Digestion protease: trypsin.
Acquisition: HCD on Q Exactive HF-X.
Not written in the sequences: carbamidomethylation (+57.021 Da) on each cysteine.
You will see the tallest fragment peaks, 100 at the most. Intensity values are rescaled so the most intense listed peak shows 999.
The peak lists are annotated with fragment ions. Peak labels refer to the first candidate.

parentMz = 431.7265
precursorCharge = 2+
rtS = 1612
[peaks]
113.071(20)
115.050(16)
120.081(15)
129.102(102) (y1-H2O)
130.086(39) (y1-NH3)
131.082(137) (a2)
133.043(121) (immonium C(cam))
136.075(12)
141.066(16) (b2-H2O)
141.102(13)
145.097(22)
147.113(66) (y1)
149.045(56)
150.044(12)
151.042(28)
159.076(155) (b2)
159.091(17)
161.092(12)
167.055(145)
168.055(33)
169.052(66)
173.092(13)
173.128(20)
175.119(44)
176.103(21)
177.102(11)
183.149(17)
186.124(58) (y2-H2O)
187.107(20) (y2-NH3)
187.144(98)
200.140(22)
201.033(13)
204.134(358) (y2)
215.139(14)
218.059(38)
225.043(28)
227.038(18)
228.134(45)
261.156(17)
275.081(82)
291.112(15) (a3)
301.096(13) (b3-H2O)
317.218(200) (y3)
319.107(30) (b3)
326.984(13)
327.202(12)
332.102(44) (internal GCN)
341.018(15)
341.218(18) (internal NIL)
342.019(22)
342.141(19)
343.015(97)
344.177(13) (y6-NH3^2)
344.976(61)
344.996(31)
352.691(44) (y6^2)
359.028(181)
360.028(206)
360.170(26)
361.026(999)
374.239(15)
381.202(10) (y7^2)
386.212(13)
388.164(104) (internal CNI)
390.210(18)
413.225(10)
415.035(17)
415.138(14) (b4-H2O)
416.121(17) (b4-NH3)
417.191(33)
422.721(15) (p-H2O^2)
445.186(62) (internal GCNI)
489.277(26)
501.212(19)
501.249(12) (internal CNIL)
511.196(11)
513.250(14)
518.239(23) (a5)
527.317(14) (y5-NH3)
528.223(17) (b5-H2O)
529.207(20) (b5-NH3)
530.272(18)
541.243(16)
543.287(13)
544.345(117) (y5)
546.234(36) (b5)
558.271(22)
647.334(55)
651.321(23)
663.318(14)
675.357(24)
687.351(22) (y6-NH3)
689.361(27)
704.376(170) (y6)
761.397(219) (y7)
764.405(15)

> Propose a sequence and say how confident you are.
TGCNILGK - high, 99%

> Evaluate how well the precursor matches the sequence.
The error is +0.7 ppm relative to the theoretical m/z of 431.7262.